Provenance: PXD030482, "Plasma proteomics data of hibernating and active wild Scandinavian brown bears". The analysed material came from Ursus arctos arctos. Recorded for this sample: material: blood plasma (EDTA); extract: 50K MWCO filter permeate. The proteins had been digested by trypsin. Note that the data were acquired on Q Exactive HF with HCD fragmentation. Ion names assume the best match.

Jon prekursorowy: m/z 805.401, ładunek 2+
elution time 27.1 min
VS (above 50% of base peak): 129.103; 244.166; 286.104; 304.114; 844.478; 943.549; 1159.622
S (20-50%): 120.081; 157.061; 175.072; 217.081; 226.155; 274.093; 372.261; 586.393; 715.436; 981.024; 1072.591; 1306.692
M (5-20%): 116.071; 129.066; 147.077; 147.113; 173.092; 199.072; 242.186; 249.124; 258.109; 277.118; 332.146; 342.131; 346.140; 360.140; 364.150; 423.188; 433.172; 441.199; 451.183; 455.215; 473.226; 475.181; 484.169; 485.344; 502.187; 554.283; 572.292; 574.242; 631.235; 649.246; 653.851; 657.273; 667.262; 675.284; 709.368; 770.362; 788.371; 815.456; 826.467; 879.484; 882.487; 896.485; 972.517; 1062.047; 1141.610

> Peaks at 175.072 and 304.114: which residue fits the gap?
Gap: 129.042 | Match: glutamate (E) | Residue mass: 129.043

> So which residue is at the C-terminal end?
Lysine, symbol K.

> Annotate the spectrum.
y1+ +K = 147.113 | y2+ +P = 244.166 | y3+ +K = 372.261 | y4+ +L = 485.344 | y5+ +T = 586.393 | y6+ +E = 715.436 | y7+ +E = 844.478 | y8+ +V = 943.549 | y9+ +E = 1072.591 | y10+ +S = 1159.622 | y11+ +F = 1306.692 | y11++ = 653.851 | b2+ +SS = 175.072 | b3+ +E = 304.114 | b4+ +F = 451.183 | b6+ +SE = 667.262 | y1-H2O+ = 129.103 | y2-H2O+ = 226.155 | y7-H2O+ = 826.467 | y10-H2O+ = 1141.610 | y12-H2O++ = 709.368 | b2-H2O+ = 157.061 | b3-H2O+ = 286.104 | b4-H2O+ = 433.172 | b6-H2O+ = 649.246 | a2+ = 147.077 | a4+ = 423.188 | int(SE-H2O) = 199.072 | int(SE) = 217.081 | int(LK) = 242.186 | int(EF-CO) = 249.124 | int(EF) = 277.118 | int(EET-H2O) = 342.131 | int(SEF-H2O) = 346.140 | int(EET) = 360.140 | int(SEF) = 364.150 | int(EETL) = 473.226 | imm(F) = 120.081

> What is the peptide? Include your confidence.
SSEFSEVEETLKPK, 0.99

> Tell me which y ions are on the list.
y1, y2, y3, y4, y5, y6, y7, y8, y9, y10 and y11.